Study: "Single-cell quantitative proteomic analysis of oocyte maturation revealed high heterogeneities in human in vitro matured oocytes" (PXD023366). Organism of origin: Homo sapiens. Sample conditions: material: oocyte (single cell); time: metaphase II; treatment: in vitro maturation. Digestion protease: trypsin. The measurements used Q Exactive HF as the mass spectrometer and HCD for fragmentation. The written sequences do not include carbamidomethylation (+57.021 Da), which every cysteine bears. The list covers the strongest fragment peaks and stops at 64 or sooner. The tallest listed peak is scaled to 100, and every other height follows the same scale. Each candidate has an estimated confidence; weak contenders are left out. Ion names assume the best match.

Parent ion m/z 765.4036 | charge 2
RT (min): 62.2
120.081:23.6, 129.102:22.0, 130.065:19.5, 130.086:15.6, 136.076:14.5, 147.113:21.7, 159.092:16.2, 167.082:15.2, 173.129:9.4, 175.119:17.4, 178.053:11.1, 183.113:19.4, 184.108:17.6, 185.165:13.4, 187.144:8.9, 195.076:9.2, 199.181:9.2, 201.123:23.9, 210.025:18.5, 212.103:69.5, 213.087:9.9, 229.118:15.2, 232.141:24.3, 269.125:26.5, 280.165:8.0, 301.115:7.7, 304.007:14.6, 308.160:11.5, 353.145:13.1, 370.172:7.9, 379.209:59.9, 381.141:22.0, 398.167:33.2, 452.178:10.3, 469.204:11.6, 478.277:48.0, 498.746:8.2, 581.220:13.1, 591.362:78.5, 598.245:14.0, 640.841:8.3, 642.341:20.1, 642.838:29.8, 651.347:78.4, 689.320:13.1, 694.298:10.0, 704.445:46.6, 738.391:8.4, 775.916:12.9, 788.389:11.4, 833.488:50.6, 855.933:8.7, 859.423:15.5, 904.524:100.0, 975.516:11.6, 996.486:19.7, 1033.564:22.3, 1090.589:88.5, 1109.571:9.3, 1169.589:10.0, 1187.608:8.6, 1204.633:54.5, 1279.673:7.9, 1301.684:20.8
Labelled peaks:
y1 +R 175.119
y2 +G 232.141
y3 +F 379.209
y4 +V 478.277
y5 +L 591.362
y6 +I 704.445
y7 +E 833.488
y8 +A 904.524
y9 +E 1033.564
y10 +G 1090.589
y11 +N 1204.633
y12 +P 1301.684
y12^2+ 651.347
b2 +LD 229.118
y11-NH3 1187.608
y12-H2O^2+ 642.341
y12-NH3^2+ 642.838
b3-H2O 308.160
a2 201.123
int PN-CO 184.108
int PN 212.103
int DP 213.087
int PNG 269.125
int NGE 301.115
int PNGE 398.167
int PNGEA 469.204
int PNGEAE 598.245
imm(F) 120.081
Leading candidate: LDPNGEAEILVFGR
Probability: 0.99
Alternative assignments: none found
Formula: C68H108N18O22 | Monoisotopic mass: 1528.7886 Da | Cleavages seen: 12 of 13 | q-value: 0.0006 | Protein's organism: Homo sapiens